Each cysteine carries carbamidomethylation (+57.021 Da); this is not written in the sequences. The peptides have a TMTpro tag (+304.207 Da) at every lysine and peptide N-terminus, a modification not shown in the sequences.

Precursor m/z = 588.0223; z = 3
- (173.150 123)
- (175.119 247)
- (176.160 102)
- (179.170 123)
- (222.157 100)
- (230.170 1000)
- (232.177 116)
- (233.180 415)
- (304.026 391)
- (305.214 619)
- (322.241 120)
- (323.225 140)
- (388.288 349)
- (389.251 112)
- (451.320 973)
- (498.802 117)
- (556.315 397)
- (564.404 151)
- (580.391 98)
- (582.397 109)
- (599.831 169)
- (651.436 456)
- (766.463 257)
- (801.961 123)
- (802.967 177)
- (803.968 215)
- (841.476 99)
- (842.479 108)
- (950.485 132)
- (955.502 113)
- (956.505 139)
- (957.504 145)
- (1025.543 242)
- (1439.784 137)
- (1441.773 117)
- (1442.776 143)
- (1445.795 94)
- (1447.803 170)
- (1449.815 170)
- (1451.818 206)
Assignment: KGSDDSIK, probability 99%
Modifications: only the fixed ones; Theoretical neutral mass: 1761.0454 Da; Precursor mass error: -0.2 ppm; Share of listed intensity explained: 37%; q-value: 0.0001; Protein match: Liver carboxylesterase 1F (Ces1f, Q64573); Position in protein: 403-410; Residues whose order the peaks leave open: G2-D4
Peak assignments: 451.320 (y1); 305.214 (tag ion); 651.436 (y3); 556.315 (b5++); 766.463 (y4); 1025.543 (y7); 599.831 (b6++); 564.404 (y2); 498.802 (b4++)

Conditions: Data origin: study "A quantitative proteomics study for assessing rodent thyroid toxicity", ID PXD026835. The sample is from Rattus norvegicus. Male Wistar rats were fed the direct thyroid toxicant propylthiouracil or the indirect toxicant phenytoin at two doses for 2 or 4 weeks, or 4 weeks plus 2 weeks recovery, with vehicle-diet controls, to study thyroid toxicity by multi-omics. Liver and thyroid proteomes were measured in TMTpro 16-plex mixes, each combining treatment groups, controls and a pooled reference. The runs here are the two fractions of one liver TMT mix. Experimental condition: strain: Wistar (RjHan:WI), male; material: liver; fraction: 2. Proteins were cut into peptides with trypsin. MS/MS on Q Exactive HF, fragmentation by HCD.